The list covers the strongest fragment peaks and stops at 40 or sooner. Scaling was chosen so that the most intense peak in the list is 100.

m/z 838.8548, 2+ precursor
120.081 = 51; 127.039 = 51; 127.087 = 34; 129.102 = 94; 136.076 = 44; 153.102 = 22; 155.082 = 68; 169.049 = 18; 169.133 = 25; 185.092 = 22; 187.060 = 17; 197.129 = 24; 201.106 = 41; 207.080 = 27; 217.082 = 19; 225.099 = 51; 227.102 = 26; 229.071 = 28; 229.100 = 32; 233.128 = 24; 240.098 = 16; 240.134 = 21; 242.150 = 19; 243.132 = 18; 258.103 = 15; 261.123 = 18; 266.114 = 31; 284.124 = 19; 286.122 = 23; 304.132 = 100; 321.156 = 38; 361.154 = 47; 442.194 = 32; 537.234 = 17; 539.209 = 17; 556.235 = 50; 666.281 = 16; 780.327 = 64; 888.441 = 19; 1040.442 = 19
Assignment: SHPSAGENPYFEGPMG, firm, 99%
Modifications: none
Molecular formula: C73H101N19O25S
Theoretical neutral mass: 1675.6937 Da
Matched intensity: 45%
Bond coverage: 7 of 15
Measured neutral mass: 1675.695 Da
Ion assignments:
207.08 → y2
304.13 → y3
361.15 → y4
225.10 → b2
666.28 → b7
780.33 → b8
1040.44 → b10
286.12 → y3-H2O
266.11 → internal-EGP-H2O
284.12 → internal-EGP
442.19 → internal-PSAGE
537.23 → internal-PYFE
556.24 → internal-PSAGEN
120.08 → immonium F
136.08 → immonium Y

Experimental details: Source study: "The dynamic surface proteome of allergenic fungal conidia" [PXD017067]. Experimental condition: organism: Alternaria alternata; material: resting conidia. enzyme=trypsin. Acquired on Q Exactive.